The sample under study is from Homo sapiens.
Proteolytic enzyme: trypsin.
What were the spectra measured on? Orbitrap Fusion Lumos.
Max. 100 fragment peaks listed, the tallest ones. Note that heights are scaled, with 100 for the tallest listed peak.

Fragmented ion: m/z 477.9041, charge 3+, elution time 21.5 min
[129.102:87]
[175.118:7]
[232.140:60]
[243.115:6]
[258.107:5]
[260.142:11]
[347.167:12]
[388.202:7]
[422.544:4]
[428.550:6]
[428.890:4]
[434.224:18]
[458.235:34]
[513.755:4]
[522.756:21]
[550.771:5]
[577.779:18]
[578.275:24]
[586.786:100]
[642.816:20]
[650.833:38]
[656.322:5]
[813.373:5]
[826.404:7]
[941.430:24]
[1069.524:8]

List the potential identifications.
MKQEPVRTDDGR (99%)

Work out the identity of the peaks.
586.786 is y10++ | 232.140 is y2 | 650.833 is y11++ | 458.235 is y8++ | 578.275 is y10-NH3++ | 522.756 is y9++ | 434.224 is y11+++ | 577.779 is y10-H2O++ | 347.167 is y3 | 260.142 is b2 | 388.202 is b3 | 175.118 is y1 | 243.115 is b2-NH3 | 258.107 is internal-QE | 513.755 is y9-H2O++